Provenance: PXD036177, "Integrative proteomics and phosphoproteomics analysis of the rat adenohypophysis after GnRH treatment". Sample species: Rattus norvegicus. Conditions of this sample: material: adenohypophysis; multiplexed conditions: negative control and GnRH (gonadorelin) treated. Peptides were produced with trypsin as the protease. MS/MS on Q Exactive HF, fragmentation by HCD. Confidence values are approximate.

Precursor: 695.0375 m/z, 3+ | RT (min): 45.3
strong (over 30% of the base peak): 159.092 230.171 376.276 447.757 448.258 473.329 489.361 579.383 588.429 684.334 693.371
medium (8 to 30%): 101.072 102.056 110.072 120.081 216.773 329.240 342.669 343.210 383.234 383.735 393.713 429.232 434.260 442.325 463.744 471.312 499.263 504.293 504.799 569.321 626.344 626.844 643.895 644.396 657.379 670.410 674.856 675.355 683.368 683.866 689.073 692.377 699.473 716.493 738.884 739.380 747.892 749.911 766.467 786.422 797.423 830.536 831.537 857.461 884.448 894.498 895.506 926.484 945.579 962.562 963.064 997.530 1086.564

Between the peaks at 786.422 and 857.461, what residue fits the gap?
Taking the difference yields 71.039, in agreement with alanine (A), residue mass 71.037.

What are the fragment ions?
ion	m/z
y3 +APR	343.210
y6 +PED	684.334
y6^2	342.669
y7 +I	797.423
y8 +S	884.448
y9 +L	997.530
y9^2	499.263
b3 +[TMT6plex]-AGL	471.312
b5 +GE	657.379
b6 +E	786.422
b7 +A	857.461
b10 +SAA	1086.564
b8-18	926.484
immonium E	102.056
whole tag	230.171

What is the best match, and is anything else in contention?
[TMT6plex]-AGLGEEASAALSIPEDAPR
Match confidence: 99%

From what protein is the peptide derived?
Receptor-type tyrosine-protein phosphatase S (Ptprs, Q64605), residues 887 to 905; it is shared, with other genes numbering 1.

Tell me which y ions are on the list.
y3, y6, y7, y8 and y9.